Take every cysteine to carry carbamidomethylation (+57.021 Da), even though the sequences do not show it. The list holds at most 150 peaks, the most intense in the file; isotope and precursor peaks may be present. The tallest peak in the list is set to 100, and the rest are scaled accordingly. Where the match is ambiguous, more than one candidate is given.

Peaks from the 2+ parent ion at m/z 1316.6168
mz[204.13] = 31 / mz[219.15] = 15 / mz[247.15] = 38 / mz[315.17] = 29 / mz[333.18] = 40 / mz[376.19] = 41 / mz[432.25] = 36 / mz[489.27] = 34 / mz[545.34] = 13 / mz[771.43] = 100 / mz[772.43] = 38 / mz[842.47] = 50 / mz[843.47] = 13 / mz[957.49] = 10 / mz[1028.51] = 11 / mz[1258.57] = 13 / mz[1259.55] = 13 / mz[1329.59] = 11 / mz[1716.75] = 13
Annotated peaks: 204.13: y2 | 333.18: y3 | 432.25: y4 | 545.34: y5 | 771.43: y7 | 842.47: y8 | 957.49: y9 | 1028.51: y10 | 1258.57: y12 | 1329.59: y13 | 247.15: b2 | 376.19: b3 | 489.27: b4 | 315.17: y3-H2O | 219.15: a2 | 772.43: y7 13C | 843.47: y8 13C
Hits:
* VFELLDAEEQEADDADAPELVEGK (0.99)
Matched intensity: 95%; Precursor neutral mass: 2631.219 Da

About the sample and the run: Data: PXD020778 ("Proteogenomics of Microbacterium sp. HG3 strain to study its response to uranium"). This sample is of Microbacterium sp. origin. Recorded for this sample: strain: HG3. The digesting enzyme was trypsin. For these measurements the instrument was Q Exactive HF.